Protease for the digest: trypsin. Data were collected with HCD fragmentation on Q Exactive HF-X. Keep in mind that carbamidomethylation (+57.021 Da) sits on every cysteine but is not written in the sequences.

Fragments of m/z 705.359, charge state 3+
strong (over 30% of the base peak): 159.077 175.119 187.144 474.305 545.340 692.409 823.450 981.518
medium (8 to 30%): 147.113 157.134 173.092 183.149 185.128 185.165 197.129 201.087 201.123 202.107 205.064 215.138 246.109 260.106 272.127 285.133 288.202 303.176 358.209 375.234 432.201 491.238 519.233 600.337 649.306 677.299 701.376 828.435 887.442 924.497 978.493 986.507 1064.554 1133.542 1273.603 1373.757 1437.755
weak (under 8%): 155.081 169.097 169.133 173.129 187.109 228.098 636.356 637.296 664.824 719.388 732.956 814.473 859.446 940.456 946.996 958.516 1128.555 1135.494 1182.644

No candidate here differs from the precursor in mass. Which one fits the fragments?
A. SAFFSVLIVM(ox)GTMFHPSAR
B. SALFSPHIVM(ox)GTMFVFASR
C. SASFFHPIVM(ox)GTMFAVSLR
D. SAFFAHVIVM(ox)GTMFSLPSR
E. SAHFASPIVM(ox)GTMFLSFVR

Option C. Matched b and y ions per candidate: 3 for A, 3 for B, 19 for C, 3 for D and 3 for E.

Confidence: near certain, 99%
What each peak is:
159.08 → b2
169.10 → internal-VS-H2O
173.13 → internal-SL-CO
175.12 → y1
187.11 → internal-VS
201.12 → internal-SL
205.06 → internal-M(ox)G
228.10 → b3-H2O
246.11 → b3
285.13 → internal-FH
288.20 → y2
358.21 → y3-NH3
375.23 → y3
432.20 → internal-FFH
474.31 → y4
519.23 → internal-SFFH
545.34 → y5
649.31 → a6
677.30 → b6
692.41 → y6
719.39 → y13^2
823.45 → y7
859.45 → a8
887.44 → b8
924.50 → y8
958.52 → a9
978.49 → y17^2
981.52 → y9
986.51 → b9
1064.55 → y10-CH4SO
1128.56 → y10
1133.54 → b10
1273.60 → b12-H2O
1373.76 → y13-CH4SO
1437.76 → y13